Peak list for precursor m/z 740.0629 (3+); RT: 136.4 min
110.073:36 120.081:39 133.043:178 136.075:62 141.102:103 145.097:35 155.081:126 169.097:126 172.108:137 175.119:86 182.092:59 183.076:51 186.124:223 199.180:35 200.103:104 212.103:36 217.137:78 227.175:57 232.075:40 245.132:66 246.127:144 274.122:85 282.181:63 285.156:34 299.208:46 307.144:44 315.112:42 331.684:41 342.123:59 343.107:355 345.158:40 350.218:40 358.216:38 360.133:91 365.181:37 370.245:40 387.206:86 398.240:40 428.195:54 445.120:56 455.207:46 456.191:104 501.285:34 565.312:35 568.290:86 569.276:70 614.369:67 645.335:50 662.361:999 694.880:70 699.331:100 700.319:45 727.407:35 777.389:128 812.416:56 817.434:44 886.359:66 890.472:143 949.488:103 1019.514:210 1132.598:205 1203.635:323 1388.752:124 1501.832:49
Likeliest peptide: QAC[Carbamidomethyl]ILMIK[Carbamidomethyl]ALELDPNLYR
Reliability: highly likely
Molecular formula: C98H164N26O28S2; Precursor mass error: +0.9 ppm; Share of listed intensity explained: 78%; Bond coverage: 12 of 17; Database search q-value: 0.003; Protein: Myosin-11 (MYH11, P35749); Location: 745-762; Observed mass: 2217.167 Da; Stretches of unproven order: Q1-A2, I4-M6, N15-Y17
Peaks accounted for:
m/z 662.36: y(5)
m/z 343.11: b(3)-NH3
m/z 1203.64: y(10)
m/z 1019.51: y(8)
m/z 1132.60: y(9)
m/z 133.04: C(cam) immonium
m/z 246.13: int. C[Carbamidomethyl]I-CO
m/z 890.47: y(7)
m/z 172.11: a(2)
m/z 777.39: y(6)
m/z 1388.75: y(11)
m/z 200.10: b(2)
m/z 456.19: b(4)-NH3
m/z 699.33: b(6)-H2O
m/z 360.13: b(3)
m/z 387.21: int. C[Carbamidomethyl]IL
m/z 175.12: y(1)
m/z 568.29: b(5)-H2O
m/z 274.12: int. C[Carbamidomethyl]I
m/z 217.14: int. LM-CO
m/z 694.88: y(11)++
m/z 569.28: b(5)-NH3
m/z 245.13: int. LM
m/z 136.08: Y immonium
m/z 182.09: b(2)-H2O
m/z 342.12: b(3)-H2O
m/z 227.18: int. IL
m/z 812.42: b(7)-H2O
m/z 183.08: b(2)-NH3
m/z 645.34: y(5)-NH3
m/z 1501.83: y(12)
m/z 455.21: b(4)-H2O
m/z 299.21: int. IK[Carbamidomethyl]
m/z 700.32: b(6)-NH3
m/z 331.68: y(5)++
m/z 345.16: int. AC[Carbamidomethyl]I
m/z 232.08: int. AC[Carbamidomethyl]
m/z 370.25: int. IK[Carbamidomethyl]A
m/z 358.22: int. ILM
m/z 212.10: int. PN
m/z 199.18: int. IL-CO
m/z 565.31: y(4)
m/z 501.29: int. MIK[Carbamidomethyl]A

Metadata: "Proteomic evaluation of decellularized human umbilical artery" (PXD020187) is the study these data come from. The sample under study is from Homo sapiens. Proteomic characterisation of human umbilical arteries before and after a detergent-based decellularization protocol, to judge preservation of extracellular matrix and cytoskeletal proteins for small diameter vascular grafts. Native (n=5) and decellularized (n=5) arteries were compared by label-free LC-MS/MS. Experimental condition: material: umbilical artery; treatment: decellularized (CHAPS then SDS detergent). Digestion enzyme: trypsin. Spectra from LTQ, fragmentation method HCD.